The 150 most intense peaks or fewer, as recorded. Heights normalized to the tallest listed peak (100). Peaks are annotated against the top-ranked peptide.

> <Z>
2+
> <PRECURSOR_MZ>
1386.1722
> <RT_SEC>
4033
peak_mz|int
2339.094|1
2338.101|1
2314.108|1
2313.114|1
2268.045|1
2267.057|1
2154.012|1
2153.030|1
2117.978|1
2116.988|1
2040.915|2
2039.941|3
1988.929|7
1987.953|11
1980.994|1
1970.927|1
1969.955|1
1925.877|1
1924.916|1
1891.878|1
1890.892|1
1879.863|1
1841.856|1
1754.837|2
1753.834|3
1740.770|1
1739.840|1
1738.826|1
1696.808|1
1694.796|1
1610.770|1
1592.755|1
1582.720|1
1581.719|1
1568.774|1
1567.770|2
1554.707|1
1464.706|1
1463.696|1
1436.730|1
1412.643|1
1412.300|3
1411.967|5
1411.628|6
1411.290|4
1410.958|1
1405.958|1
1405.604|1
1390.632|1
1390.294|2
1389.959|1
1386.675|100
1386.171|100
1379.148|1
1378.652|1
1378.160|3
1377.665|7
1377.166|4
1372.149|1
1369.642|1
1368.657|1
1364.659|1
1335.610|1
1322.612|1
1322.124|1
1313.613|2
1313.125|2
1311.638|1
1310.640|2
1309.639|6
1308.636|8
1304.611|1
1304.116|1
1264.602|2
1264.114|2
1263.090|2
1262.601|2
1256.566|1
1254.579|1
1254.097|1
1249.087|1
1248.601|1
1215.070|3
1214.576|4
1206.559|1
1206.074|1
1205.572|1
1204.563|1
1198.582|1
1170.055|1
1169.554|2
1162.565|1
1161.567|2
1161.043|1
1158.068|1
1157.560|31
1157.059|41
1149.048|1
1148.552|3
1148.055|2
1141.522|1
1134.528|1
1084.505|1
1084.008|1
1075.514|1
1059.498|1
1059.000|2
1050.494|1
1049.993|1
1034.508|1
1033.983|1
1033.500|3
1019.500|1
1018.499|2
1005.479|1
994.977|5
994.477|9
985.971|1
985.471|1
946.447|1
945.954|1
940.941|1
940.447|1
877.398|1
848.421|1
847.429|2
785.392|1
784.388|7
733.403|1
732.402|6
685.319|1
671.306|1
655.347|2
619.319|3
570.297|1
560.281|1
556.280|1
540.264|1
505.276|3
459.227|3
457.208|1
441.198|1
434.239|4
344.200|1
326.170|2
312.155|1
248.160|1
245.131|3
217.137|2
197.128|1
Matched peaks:
248.160 → y_2+
434.239 → y_3+
505.276 → y_4+
619.319 → y_5+
732.402 → y_6+
847.429 → y_7+
1033.500 → y_8+
1161.567 → y_9+
1308.636 → y_10+
1436.730 → y_11+
1567.770 → y_12+
1696.808 → y_13+
1753.834 → y_14+
1890.892 → y_15+
945.954 → y_15++
1987.953 → y_16+
994.477 → y_16++
2116.988 → y_17+
1059.000 → y_17++
2313.114 → y_19+
1157.059 → y_19++
1214.576 → y_20++
1264.114 → y_21++
245.131 → b_2+
344.200 → b_3+
459.227 → b_4+
556.280 → b_5+
655.347 → b_6+
784.388 → b_7+
1018.499 → b_9+
1075.514 → b_10+
1204.563 → b_11+
1335.610 → b_12+
1463.696 → b_13+
1610.770 → b_14+
1738.826 → b_15+
1924.916 → b_16+
2039.941 → b_17+
2153.030 → b_18+
2267.057 → b_19+
2338.101 → b_20+
1169.554 → b_20++
1262.601 → b_21++
1313.125 → b_22++
1970.927 → y_16-NH3+
985.471 → y_16-H2O++
1049.993 → y_17-H2O++
1148.055 → y_19-H2O++
1592.755 → b_14-H2O+
1161.043 → b_20-NH3++
1304.116 → b_22-H2O++
217.137 → a_2+
1377.166 → precursor-H2O++
1386.171 → precursor++
197.128 → int(PV)
312.155 → int(VDP)
326.170 → int(PVE)
441.198 → int(DPVE)
560.281 → int(PVEPH)
733.403 → y_6+ iso1
785.392 → b_7+ iso1
985.971 → y_16-H2O++ iso1
994.977 → y_16++ iso1
1019.500 → b_9+ iso1
1034.508 → y_8+ iso1
1050.494 → y_17-H2O++ iso1
1059.498 → y_17++ iso1
1148.552 → y_19-H2O++ iso1
1149.048 → y_19-H2O++ iso2
1157.560 → y_19++ iso1
1158.068 → y_19++ iso2
1162.565 → y_9+ iso1
1170.055 → b_20++ iso1
1205.572 → b_11+ iso1
1215.070 → y_20++ iso1
1304.611 → b_22-H2O++ iso1
1309.639 → y_10+ iso1
1310.640 → y_10+ iso2
1311.638 → y_10+ iso3
1377.665 → precursor-H2O++ iso1
1378.160 → precursor-H2O++ iso2
1378.652 → precursor-H2O++ iso3
1386.675 → precursor++ iso1
1464.706 → b_13+ iso1
1568.774 → y_12+ iso1
1739.840 → b_15+ iso1
1754.837 → y_14+ iso1
2117.978 → y_17+ iso1
2268.045 → b_19+ iso1
2314.108 → y_19+ iso1
2339.094 → b_20+ iso1
Suggested sequence: MIVDPVEPHGEMKFQWDLNAWTK [0.99]
Mods: none
Formula: C127H187N31O35S2
Theoretical neutral mass: 2770.3247 Da
Precursor error: +1.8 ppm
Intensity explained: 87%
Bonds covered: 21 of 22
Protein: Transcription intermediary factor 1-beta (TRIM28, Q13263)

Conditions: The biological material was derived from Homo sapiens. Recorded for this sample: strain: HEK293T; material: cells; genotype: FLAG-KAP1 overexpression. Peptides were generated by digestion with trypsin. Setup: Q Exactive, HCD.